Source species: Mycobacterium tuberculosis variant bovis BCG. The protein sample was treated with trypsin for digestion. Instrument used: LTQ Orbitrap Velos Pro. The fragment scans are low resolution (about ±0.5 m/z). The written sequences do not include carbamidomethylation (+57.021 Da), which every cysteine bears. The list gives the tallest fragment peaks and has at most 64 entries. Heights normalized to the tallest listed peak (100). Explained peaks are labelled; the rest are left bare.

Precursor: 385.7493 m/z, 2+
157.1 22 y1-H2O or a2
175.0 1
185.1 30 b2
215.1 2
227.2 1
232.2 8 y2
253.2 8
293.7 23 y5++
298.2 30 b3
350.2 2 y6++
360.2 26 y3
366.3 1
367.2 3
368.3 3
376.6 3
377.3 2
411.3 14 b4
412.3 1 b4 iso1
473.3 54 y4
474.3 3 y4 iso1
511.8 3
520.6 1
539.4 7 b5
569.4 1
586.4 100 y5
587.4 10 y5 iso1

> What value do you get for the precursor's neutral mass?
First m/z − 1.00728, then × 2: 769.484 Da.

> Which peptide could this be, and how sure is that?
ALLLQGR (high)

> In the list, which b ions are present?
b2, b3, b4 and b5.

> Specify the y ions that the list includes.
y2, y3, y4, y5 and y6.

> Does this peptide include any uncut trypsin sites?
No.

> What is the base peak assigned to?
The peak at m/z 586.4 belongs to y5, i.e. the last 5 residues (LLQGR), charge 1+.